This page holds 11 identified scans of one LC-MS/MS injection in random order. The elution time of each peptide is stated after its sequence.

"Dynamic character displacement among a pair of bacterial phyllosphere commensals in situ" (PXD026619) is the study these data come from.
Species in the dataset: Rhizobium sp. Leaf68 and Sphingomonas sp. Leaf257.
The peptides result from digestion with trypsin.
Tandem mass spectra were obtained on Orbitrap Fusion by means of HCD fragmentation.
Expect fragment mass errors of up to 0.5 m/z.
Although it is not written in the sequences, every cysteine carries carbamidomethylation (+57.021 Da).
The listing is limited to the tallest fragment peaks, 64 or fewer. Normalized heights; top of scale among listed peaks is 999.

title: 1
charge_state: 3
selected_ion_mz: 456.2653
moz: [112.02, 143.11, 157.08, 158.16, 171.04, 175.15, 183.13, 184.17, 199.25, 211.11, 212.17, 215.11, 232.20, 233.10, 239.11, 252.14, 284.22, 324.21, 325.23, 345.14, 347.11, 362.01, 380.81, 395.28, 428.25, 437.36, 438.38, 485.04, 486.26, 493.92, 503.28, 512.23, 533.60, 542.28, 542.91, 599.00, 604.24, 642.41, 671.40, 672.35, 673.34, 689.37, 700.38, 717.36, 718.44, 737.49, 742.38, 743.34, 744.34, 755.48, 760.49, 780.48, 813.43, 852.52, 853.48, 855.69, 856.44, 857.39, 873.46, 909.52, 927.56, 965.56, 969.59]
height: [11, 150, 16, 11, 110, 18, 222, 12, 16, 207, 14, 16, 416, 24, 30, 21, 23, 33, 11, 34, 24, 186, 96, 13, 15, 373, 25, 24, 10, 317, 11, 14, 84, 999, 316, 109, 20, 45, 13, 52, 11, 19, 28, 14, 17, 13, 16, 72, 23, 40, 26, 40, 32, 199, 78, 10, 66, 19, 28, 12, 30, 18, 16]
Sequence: GLLPLIAGERDGR
Posterior probability: 0.99
Assignments: 232.20 = y2, 347.11 = y3, 252.14 = y4++, 345.14 = y6++, 493.92 = y9++, 542.28 = y10++, 362.01 = y10+++, 599.00 = y11++, 171.04 = b2, 284.22 = b3, 380.81 = y7++ or b4, 437.36 = y8++ or y12+++, 533.60 = y10-NH3++ or y10-H2O++
tR = 68.5 min

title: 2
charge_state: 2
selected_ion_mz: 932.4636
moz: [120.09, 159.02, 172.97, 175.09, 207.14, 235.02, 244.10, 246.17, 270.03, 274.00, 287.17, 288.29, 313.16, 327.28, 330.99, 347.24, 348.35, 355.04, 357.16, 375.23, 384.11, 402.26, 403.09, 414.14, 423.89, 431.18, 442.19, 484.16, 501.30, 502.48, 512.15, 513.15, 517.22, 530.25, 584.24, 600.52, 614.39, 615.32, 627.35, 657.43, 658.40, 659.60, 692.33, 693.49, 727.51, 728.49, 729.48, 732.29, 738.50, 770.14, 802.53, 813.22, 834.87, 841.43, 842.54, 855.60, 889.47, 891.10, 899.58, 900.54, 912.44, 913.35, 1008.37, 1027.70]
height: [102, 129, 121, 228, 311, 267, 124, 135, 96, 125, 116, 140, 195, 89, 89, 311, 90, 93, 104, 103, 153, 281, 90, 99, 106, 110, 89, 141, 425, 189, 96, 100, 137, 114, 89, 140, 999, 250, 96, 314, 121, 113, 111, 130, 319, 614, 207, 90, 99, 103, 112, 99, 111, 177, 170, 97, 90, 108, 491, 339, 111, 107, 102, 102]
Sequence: DGASAQYGSDAIAGVVNLR
Posterior probability: 0.98
Assignments: 175.09 = y1, 288.29 = y2, 501.30 = y4, 600.52 = y5, 657.43 = y6, 728.49 = y7, 841.43 = y8, 912.44 = y9, 1027.70 = y10, 172.97 = b2, 244.10 = b3, 330.99 = b4, 530.25 = b6, 693.49 = b7, 313.16 = b4-H2O, 384.11 = b5-H2O, 512.15 = b6-H2O, 513.15 = b6-NH3, 732.29 = b8-H2O, 402.26 = y3 or b5, 502.48 = y4 isotope, 658.40 = y6 isotope, 729.48 = y7 isotope
tR = 77.1 min

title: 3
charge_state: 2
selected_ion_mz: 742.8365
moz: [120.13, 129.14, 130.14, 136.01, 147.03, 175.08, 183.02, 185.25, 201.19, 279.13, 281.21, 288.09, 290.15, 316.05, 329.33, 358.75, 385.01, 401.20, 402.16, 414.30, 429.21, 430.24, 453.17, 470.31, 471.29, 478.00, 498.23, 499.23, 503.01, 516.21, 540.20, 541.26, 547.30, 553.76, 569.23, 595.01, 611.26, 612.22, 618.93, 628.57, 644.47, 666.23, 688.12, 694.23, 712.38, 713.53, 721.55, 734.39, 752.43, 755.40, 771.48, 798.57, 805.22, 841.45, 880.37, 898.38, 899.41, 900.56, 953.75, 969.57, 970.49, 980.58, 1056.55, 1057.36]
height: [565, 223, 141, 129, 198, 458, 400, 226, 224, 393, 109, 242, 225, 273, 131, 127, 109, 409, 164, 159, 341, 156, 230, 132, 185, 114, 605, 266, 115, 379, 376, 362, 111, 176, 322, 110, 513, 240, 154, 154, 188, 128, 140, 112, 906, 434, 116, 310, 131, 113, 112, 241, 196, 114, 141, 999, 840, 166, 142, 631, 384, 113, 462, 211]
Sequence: [Gln->pyro-Glu]-QGFLSAGETASYDR
Posterior probability: 0.99
Assignments: 175.08 = y1, 290.15 = y2, 453.17 = y3, 540.20 = y4, 611.26 = y5, 712.38 = y6, 841.45 = y7, 898.38 = y8, 969.57 = y9, 1056.55 = y10, 316.05 = b3, 429.21 = b4, 516.21 = b5, 880.37 = y8-H2O, 498.23 = b5-H2O, 569.23 = b6-H2O, 755.40 = b8-H2O, 288.09 = a3, 401.20 = a4, 120.13 = imm F, 136.01 = imm Y, 612.22 = y5 isotope, 713.53 = y6 isotope, 970.49 = y9 isotope, 1057.36 = y10 isotope
tR = 68.8 min

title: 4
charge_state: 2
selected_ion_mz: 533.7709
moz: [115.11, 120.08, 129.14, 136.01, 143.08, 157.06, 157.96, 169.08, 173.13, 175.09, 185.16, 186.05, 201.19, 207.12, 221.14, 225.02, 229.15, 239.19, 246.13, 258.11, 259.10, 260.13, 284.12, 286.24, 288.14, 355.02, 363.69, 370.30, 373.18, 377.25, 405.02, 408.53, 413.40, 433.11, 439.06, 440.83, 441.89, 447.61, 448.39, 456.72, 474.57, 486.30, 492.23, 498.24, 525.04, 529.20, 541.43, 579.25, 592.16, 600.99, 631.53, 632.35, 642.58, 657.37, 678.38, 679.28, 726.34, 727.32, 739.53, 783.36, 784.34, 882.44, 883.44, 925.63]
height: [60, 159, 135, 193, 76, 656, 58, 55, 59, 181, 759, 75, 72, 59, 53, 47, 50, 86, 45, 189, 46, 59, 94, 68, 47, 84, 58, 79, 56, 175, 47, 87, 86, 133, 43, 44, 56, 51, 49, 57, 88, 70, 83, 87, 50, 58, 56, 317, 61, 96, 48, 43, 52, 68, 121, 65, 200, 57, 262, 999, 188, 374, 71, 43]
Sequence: ALVGFSDAMR
Posterior probability: 0.99
Assignments: 175.09 = y1, 377.25 = y3, 492.23 = y4, 579.25 = y5, 726.34 = y6, 363.69 = y6++, 783.36 = y7, 882.44 = y8, 498.24 = y9++, 185.16 = b2, 284.12 = b3, 288.14 = y2-H2O, 157.06 = a2, 120.08 = imm F, 727.32 = y6 isotope, 784.34 = y7 isotope, 883.44 = y8 isotope
tR = 60.7 min

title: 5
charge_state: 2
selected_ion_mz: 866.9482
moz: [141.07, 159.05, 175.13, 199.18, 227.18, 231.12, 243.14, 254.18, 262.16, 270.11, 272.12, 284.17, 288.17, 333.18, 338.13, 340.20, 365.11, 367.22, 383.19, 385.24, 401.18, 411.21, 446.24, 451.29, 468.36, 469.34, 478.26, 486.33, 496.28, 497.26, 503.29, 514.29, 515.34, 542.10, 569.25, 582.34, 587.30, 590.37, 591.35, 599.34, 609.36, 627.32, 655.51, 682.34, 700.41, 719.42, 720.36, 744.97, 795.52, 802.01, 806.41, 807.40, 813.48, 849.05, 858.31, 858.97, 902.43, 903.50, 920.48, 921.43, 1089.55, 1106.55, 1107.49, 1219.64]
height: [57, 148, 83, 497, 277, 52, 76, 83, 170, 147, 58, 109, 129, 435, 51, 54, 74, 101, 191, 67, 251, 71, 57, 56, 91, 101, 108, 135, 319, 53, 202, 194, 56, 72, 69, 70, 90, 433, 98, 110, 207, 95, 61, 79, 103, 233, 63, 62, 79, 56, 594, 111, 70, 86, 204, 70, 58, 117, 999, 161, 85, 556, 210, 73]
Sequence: LLGTELWNSESGIASR
Posterior probability: 0.99
Assignments: 175.13 = y1, 262.16 = y2, 333.18 = y3, 446.24 = y4, 503.29 = y5, 590.37 = y6, 719.42 = y7, 806.41 = y8, 920.48 = y9, 1106.55 = y10, 1219.64 = y11, 227.18 = b2, 284.17 = b3, 385.24 = b4, 514.29 = b5, 627.32 = b6, 813.48 = b7, 902.43 = y9-H2O, 903.50 = y9-NH3, 1089.55 = y10-NH3, 744.97 = y14-H2O++, 367.22 = b4-H2O, 496.28 = b5-H2O, 609.36 = b6-H2O, 795.52 = b7-H2O, 199.18 = a2, 486.33 = a5, 599.34 = a6, 159.05 = imm W, 515.34 = b5 isotope, 591.35 = y6 isotope, 720.36 = y7 isotope, 807.40 = y8 isotope, 921.43 = y9 isotope, 1107.49 = y10 isotope
tR = 80.0 min

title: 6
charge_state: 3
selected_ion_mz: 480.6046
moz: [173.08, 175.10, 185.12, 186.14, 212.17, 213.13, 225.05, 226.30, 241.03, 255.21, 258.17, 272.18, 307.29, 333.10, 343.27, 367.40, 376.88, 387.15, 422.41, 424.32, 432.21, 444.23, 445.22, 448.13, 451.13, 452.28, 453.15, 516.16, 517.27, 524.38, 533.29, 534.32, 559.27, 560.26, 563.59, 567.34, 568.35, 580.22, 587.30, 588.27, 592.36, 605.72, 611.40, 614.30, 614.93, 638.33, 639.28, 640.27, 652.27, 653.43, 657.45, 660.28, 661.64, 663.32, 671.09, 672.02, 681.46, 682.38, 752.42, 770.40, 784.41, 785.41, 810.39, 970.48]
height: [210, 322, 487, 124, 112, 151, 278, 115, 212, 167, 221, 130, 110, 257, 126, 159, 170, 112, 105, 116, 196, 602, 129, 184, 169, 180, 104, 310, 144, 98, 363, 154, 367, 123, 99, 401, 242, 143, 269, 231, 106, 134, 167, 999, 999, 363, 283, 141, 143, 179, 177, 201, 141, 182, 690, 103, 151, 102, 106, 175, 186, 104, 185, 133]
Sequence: VLTRPNVTDTAPR
Posterior probability: 0.99
Assignments: 175.10 = y1, 272.18 = y2, 343.27 = y3, 444.23 = y4, 559.27 = y5, 660.28 = y6, 970.48 = y9, 614.30 = y11++, 671.09 = y12++, 213.13 = b2, 567.34 = b5, 681.46 = b6, 452.28 = b4-H2O, 663.32 = b6-H2O, 185.12 = a2, 445.22 = y4 isotope, 560.26 = y5 isotope
tR = 30.3 min

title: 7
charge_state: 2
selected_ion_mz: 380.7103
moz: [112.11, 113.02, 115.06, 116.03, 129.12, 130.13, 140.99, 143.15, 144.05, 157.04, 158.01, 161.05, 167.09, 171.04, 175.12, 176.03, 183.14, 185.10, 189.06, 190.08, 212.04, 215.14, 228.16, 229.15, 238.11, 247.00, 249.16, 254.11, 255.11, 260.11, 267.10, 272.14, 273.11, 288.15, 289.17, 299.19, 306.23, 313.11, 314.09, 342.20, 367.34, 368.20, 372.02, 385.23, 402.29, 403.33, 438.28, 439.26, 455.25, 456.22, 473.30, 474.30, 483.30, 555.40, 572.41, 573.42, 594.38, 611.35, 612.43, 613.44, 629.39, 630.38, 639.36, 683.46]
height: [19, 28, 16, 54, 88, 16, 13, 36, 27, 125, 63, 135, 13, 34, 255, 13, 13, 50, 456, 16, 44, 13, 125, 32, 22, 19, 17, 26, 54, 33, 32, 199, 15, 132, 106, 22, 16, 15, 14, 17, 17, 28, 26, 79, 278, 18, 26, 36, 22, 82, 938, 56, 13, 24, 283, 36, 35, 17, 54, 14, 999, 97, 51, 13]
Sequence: MGVALNR
Posterior probability: 0.99
Assignments: 175.12 = y1, 289.17 = y2, 402.29 = y3, 473.30 = y4, 572.41 = y5, 629.39 = y6, 189.06 = b2, 288.15 = b3, 157.04 = y1-H2O, 272.14 = y2-NH3, 385.23 = y3-NH3, 456.22 = y4-NH3, 555.40 = y5-NH3, 612.43 = y6-NH3, 171.04 = b2-H2O, 161.05 = a2, 260.11 = a3, 403.33 = y3 isotope, 474.30 = y4 isotope, 573.42 = y5 isotope, 613.44 = y6-NH3 isotope, 630.38 = y6 isotope
tR = 29.4 min

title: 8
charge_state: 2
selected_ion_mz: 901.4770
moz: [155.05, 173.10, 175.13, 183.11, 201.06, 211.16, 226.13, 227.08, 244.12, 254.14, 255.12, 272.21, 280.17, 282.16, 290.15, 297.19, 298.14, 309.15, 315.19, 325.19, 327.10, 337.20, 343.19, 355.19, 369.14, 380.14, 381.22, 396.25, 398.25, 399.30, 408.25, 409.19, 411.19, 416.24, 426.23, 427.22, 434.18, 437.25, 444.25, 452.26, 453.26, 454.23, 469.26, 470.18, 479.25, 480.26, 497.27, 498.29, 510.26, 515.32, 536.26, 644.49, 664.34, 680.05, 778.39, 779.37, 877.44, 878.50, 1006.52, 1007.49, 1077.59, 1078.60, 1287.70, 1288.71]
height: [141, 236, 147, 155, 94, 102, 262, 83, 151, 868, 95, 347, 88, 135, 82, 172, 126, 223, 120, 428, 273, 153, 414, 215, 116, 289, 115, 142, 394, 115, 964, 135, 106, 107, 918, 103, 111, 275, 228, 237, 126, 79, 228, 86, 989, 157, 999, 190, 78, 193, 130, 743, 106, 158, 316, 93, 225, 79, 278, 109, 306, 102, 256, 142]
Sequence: ATVATAPLAEVNQVFDR
Posterior probability: 0.99
Assignments: 175.13 = y1, 290.15 = y2, 437.25 = y3, 536.26 = y4, 664.34 = y5, 778.39 = y6, 877.44 = y7, 1006.52 = y8, 1077.59 = y9, 1287.70 = y11, 644.49 = y11++, 680.05 = y12++, 173.10 = b2, 272.21 = b3, 343.19 = b4, 444.25 = b5, 515.32 = b6, 155.05 = b2-H2O, 254.14 = b3-H2O, 325.19 = b4-H2O, 426.23 = b5-H2O, 497.27 = b6-H2O, 244.12 = a3, 315.19 = a4, 416.24 = a5, 427.22 = b5-H2O isotope, 498.29 = b6-H2O isotope, 779.37 = y6 isotope, 878.50 = y7 isotope, 1007.49 = y8 isotope, 1078.60 = y9 isotope, 1288.71 = y11 isotope
tR = 90.9 min

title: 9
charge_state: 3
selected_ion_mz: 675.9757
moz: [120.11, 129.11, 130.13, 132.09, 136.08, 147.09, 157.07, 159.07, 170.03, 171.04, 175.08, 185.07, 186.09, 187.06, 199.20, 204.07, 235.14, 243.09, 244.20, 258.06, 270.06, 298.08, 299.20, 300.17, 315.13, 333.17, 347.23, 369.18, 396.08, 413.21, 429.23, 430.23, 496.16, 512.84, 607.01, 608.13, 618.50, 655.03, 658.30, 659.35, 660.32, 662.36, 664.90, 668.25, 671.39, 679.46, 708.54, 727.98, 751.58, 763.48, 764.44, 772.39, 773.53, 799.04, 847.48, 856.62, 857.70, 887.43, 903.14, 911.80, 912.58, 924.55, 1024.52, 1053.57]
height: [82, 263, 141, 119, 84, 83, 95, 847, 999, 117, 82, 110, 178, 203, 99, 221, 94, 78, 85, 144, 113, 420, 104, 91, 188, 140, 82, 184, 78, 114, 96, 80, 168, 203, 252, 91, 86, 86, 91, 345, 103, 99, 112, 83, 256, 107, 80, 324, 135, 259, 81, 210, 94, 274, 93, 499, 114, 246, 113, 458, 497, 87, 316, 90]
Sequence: WQDAALEGMHDIYYGTR
Posterior probability: 0.99
Assignments: 175.08 = y1, 333.17 = y3, 496.16 = y4, 659.35 = y5, 772.39 = y6, 887.43 = y7, 1024.52 = y8, 512.84 = y8++, 607.01 = y10++, 671.39 = y11++, 727.98 = y12++, 763.48 = y13++, 799.04 = y14++, 856.62 = y15++, 315.13 = b2, 157.07 = y1-H2O, 298.08 = b2-NH3, 847.48 = b14++ or y15-H2O++, 136.08 = imm Y, 159.07 = imm W, 660.32 = y5 isotope, 773.53 = y6 isotope
tR = 73.2 min

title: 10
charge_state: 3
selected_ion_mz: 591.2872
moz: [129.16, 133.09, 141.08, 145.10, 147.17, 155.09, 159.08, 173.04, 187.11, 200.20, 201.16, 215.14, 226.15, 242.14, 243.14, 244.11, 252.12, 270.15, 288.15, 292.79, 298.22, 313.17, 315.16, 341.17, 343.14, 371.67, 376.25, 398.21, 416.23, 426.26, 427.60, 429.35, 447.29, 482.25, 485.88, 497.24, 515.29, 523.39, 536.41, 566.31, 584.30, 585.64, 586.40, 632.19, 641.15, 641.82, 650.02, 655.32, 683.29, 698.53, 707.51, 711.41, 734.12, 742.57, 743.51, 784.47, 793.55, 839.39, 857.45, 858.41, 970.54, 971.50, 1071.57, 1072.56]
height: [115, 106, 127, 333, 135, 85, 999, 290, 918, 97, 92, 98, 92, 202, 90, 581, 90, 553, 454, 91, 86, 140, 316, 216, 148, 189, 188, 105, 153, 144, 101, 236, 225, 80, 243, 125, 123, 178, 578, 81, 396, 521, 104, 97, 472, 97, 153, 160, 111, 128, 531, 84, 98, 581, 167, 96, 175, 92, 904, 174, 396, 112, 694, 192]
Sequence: DATADQVTIDSAHATQK
Posterior probability: 0.99
Assignments: 147.17 = y1, 376.25 = y3, 447.29 = y4, 584.30 = y5, 655.32 = y6, 742.57 = y7, 857.45 = y8, 970.54 = y9, 485.88 = y9++, 1071.57 = y10, 536.41 = y10++, 650.02 = y12++, 707.51 = y13++, 793.55 = y15++, 187.11 = b2, 288.15 = b3, 129.16 = y1-H2O, 566.31 = y5-H2O, 839.39 = y8-H2O, 270.15 = b3-H2O, 341.17 = b4-H2O, 683.29 = b7-H2O, 159.08 = a2, 429.35 = y8++ or y4-H2O, 784.47 = y15-H2O++ or b8-H2O, 743.51 = y7 isotope, 858.41 = y8 isotope, 971.50 = y9 isotope, 1072.56 = y10 isotope
tR = 27.7 min

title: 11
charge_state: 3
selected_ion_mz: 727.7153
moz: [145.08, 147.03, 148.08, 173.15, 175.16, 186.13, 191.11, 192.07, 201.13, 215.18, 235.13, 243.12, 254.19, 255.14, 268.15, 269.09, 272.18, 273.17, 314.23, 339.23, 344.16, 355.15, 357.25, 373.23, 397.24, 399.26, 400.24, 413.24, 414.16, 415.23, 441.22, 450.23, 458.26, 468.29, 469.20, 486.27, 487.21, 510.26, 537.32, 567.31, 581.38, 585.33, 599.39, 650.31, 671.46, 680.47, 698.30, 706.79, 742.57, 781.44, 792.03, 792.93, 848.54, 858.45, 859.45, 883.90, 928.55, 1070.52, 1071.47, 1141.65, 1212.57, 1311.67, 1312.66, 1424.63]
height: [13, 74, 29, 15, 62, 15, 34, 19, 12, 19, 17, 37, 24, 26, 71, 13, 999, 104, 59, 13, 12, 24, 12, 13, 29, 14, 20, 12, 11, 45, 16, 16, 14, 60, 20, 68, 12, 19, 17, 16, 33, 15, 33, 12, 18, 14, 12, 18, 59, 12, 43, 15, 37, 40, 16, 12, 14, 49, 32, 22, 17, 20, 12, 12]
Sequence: ATLEAIVAAPDQFPRDVDPR
Posterior probability: 0.99
Assignments: 175.16 = y1, 272.18 = y2, 742.57 = y13++, 792.03 = y14++, 415.23 = b4, 599.39 = b6, 254.19 = y2-H2O, 255.14 = y2-NH3, 268.15 = b3-H2O, 397.24 = b4-H2O, 581.38 = b6-H2O
tR = 79.8 min